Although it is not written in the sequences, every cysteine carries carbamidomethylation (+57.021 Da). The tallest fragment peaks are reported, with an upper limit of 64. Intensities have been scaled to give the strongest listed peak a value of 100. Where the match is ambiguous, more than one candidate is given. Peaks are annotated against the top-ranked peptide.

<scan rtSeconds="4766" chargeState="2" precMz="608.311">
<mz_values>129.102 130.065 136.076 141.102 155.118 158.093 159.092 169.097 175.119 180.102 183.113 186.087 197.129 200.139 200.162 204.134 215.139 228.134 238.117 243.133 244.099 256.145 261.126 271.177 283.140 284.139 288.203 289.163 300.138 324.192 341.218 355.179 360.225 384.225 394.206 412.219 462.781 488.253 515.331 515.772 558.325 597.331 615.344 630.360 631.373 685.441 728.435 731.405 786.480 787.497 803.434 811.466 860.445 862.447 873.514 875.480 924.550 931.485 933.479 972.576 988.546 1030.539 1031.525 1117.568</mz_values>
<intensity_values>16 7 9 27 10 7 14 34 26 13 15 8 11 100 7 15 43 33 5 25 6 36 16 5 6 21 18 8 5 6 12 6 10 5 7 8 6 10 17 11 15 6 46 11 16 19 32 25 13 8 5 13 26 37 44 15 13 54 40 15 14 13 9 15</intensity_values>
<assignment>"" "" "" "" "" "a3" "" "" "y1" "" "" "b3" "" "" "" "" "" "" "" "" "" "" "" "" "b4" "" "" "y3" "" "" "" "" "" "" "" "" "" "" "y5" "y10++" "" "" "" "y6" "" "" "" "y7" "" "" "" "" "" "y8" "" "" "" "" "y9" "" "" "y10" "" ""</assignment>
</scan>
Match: GGAPAMTDLLGGR
Reliability: 99%
Other candidates: none
Theoretical neutral mass: 1214.6078 Da
Intensity explained: 18%
Taxon: Cupriavidus metallidurans
Order not fixed by the main ion series: G1-A3
Probably co-isolated: NILM[+15.9949]IGPTGVGK [z=2] - 204.134 is y2; 228.134 is b2; 341.218 is b3; 360.225 is y4; 488.253 is b4; 558.325 is y6; 615.344 is y7; 728.435 is y8; 988.546 is y10

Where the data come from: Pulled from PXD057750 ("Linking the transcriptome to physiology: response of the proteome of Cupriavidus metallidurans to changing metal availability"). The sample was prepared from Cupriavidus metallidurans CH34. Cupriavidus metallidurans CH34 and its plasmid-free derivative AE104 were challenged with a toxic metal mix or starved of metals with EDTA and compared with untreated controls. Label-free bottom-up proteomics measured the proteome changes after 3 hours (1.5 cell duplications), in soluble and membrane fractions. Experimental condition: medium: Tris-buffered mineral salt medium with sodium gluconate. Peptides were produced with trypsin as the protease. Instrument and fragmentation method: Orbitrap Exploris 480, HCD.